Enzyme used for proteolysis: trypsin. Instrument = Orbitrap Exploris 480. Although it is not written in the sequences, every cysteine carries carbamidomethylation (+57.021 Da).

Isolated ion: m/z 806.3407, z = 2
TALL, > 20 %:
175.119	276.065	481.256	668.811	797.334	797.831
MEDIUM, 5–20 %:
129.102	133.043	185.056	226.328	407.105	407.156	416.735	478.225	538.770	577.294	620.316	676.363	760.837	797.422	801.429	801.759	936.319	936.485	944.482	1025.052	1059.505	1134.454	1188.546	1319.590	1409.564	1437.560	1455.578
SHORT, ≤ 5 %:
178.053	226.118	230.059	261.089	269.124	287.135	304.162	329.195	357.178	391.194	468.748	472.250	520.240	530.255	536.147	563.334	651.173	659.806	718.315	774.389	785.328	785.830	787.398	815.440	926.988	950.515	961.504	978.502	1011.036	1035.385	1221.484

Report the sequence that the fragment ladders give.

Precursor (2+) at m/z 806.3407: neutral mass 1610.667 Da.

y ions, from the C-terminus, starting at water plus a proton (19.018):
y1 175.119: +156.101 = R
y2 304.162: +129.043 = E
y3 391.194: +87.032 = S
y4 478.225: +87.031 = S
y5 577.294: +99.069 = V
y6 676.363: +99.069 = V
y8 961.504: +285.141 = a gap consistent with E + R, or V + W
Last y ion to whole peptide (MH+): 650.17 = residues not identified by this step

The b ladder begins at 1.007 (a proton) and is read from the N-terminus:
b2 276.065: +275.058 = a gap consistent with C(+57.02) + D
b3 407.105: +131.040 = M
b4 536.147: +129.042 = E
b5 651.173: +115.026 = D
b7 936.319: +285.146 = a gap consistent with E + R, or V + W
b8 1035.385: +99.066 = V
b9 1134.454: +99.069 = V
b10 1221.484: +87.030 = S
b12 1437.560: +216.076 = a gap consistent with D + T, or E + S
Last b ion to MH+ minus water: 156.10 = R

These singly charged ions give only part of the sequence: [gap 275.058]MED[gap 285.146]VVSSER.

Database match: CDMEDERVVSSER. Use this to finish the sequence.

The gap of 275.058 is C(+57.02)D, calculated 275.058.
The gap of 285.146 is ER, calculated 285.144.
Peptide mass: 1610.666 Da (calculated).

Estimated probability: 0.99
Marked peaks: 175.119: y1+ +R; 304.162: y2+ +E; 391.194: y3+ +S; 478.225: y4+ +S; 577.294: y5+ +V; 676.363: y6+ +V; 416.735: y7++ +R; 961.504: y8+ +E; 481.256: y8++; 538.770: y9++ +D; 668.811: y11++ +ME; 276.065: b2+ +CD; 407.105: b3+ +M; 536.147: b4+ +E; 651.173: b5+ +D; 936.319: b7+ +ER; 1035.385: b8+ +V; 1134.454: b9+ +V; 1221.484: b10+ +S; 1437.560: b12+ +SE; 287.135: y2-NH3+; 815.440: y7-NH3+; 944.482: y8-NH3+; 472.250: y8-H2O++; 1059.505: y9-NH3+; 530.255: y9-NH3++; 1188.546: y10-NH3+; 1319.590: y11-NH3+; 659.806: y11-H2O++; 133.043: a1+; 1409.564: a12+; 797.334: p-H2O++; 797.831: p-NH3++; 261.089: int(ME)